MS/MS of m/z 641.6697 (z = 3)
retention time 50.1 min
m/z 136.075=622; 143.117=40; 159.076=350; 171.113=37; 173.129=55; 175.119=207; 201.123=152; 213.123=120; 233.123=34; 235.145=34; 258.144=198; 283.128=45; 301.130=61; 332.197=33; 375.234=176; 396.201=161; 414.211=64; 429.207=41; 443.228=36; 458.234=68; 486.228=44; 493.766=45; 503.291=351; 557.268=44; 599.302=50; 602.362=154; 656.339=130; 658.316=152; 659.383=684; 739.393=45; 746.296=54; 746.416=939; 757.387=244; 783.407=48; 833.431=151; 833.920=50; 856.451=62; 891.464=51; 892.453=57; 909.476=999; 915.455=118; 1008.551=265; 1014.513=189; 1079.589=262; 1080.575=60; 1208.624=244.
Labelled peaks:
imm. Y 136.08
int. AV-28 143.12
b(2) 159.08
int. AV 171.11
int. VT-28 173.13
y(1) 175.12
int. VT 201.12
b(3) 258.14
y(3) 375.23
int. GK(+114.04)E 429.21
int. K(+114.04)EA 443.23
b(9)^2 458.23
int. GGK(+114.04)E 486.23
y(4) 503.29
y(5) 602.36
y(6) 659.38
y(7) 746.42
y(15)^2 833.43
y(8)-18 891.46
y(8)-17 892.45
y(8) 909.48
b(9) 915.46
y(9) 1008.55
b(10) 1014.51
y(10) 1079.59
y(11) 1208.62
ID: SAVTGGK(+114.04)EAVYSGVQSLR (prob. 99%)
PTMs: a diglycine remnant of ubiquitin on K7
Chemical formula: C81H135N25O29
Calculated monoisotopic mass: 1921.9858 Da
Matched intensity: 81%
Backbone bonds with an ion: 12 of 17
From protein: Zinc finger CCCH-type antiviral protein 1 (Zc3hav1, Q3UPF5)
Protein positions: 498-515
Protein's organism: Mus musculus
Precursor neutral mass: 1921.987 Da

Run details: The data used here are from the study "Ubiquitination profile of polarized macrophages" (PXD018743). Sample origin: Mus musculus. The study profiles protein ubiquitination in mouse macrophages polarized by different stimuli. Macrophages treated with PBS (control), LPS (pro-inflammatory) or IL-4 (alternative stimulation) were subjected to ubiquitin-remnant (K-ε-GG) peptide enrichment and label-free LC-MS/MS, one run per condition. Recorded for this sample: material: macrophages; treatment: lipopolysaccharide; extract: K-ε-GG ubiquitin remnant peptide enrichment. Protease: trypsin. MS2 spectra: HCD, acquired on Q Exactive.